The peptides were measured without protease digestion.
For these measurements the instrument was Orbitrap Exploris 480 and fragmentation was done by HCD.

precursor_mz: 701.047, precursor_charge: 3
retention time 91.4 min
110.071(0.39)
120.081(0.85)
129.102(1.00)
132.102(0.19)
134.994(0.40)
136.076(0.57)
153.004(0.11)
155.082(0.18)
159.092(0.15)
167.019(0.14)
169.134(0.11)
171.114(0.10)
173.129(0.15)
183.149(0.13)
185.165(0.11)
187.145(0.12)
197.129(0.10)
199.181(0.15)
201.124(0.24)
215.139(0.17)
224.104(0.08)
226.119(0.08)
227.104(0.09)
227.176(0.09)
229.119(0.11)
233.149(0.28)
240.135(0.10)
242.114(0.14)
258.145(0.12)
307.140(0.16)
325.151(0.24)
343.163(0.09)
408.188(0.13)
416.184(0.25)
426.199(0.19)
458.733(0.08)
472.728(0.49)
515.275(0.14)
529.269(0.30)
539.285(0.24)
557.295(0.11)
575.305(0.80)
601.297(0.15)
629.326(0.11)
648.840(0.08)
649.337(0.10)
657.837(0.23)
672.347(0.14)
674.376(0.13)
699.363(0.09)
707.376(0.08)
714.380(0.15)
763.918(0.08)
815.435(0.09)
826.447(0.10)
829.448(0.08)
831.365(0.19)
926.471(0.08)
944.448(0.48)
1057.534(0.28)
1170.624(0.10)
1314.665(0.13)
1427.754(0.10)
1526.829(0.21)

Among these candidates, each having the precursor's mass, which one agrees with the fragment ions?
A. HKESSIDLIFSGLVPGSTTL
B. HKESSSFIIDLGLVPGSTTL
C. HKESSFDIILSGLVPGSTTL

C.

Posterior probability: 0.99
Ions assigned:
immonium F	120.08
y6	575.31
b8++	472.73
b8	944.45
immonium H	110.07
b9++	529.27
y2	233.15
b9	1057.53
b7++	416.18
LS internal	201.12
b12++	657.84
b14	1526.83
b7	831.37
y1	132.10
PG internal	155.08
y2-H2O	215.14
II-CO internal	199.18
LS-CO internal	173.13
b13++	714.38
PGS internal	242.11
y7	674.38
b12	1314.67
KE internal	258.15
DI internal	229.12
y6-H2O	557.30
b11++	629.33
VP-CO internal	169.13
b12-H2O++ M+1	649.34
VP internal	197.13
KE-H2O internal	240.14
GL internal	171.11
b13	1427.75
b10	1170.62
PGST internal	343.16
II internal	227.18
PGS-H2O internal	224.10
b14++	763.92
b18-NH3++	926.47
b12-H2O++	648.84